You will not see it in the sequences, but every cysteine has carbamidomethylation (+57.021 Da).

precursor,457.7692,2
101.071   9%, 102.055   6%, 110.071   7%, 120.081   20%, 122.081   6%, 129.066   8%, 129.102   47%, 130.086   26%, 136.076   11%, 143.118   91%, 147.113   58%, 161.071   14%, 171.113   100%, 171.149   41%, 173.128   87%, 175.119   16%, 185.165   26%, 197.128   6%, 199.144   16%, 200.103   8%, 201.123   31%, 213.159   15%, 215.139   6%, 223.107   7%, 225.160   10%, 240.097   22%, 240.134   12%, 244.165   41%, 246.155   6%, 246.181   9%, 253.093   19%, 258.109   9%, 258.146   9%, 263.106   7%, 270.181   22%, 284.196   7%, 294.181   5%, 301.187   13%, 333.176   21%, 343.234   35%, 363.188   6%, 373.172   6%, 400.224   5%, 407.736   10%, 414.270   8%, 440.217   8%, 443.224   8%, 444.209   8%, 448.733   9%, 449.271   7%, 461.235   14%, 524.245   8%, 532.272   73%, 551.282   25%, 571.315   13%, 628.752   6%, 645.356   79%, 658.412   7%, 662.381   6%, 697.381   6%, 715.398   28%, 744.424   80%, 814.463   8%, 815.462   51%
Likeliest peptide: VAVLAQGEK
Reliability: 0.99
Lower-ranked matches: nothing close
Mods: none
Molecular formula: C40H71N11O13
Theoretical neutral mass: 913.5233 Da
Precursor error: +0.6 ppm
Peak labels: y1 = 147.113 | y3 = 333.176 | y4 = 461.235 | y5 = 532.272 | y6 = 645.356 | y7 = 744.424 | y8 = 815.462 | b2 = 171.113 | b3 = 270.181 | y1-18 = 129.102 | y1-17 = 130.086 | y2-18 = 258.146 | y4-18 = 443.224 | y4-17 = 444.209 | a2 = 143.118 | int VL-28 = 185.165 | int AQ = 200.103 | int VL = 213.159 | int AVL = 284.196 | immonium Q = 101.071 | immonium E = 102.055

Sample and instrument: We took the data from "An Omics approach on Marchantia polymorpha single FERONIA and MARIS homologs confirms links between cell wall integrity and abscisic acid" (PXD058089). Taxonomy: Marchantia polymorpha. Recorded for this sample: run type: fraction series; material: thallus with rhizoids; pooled conditions: Tak-1, Tak-2, Mpfer-1, Mpmri-1; extract: strong cation exchange fractionation; fraction: SCX fraction 6. Digest: trypsin. Instrument used: Q Exactive Plus. Fragmentation used: HCD.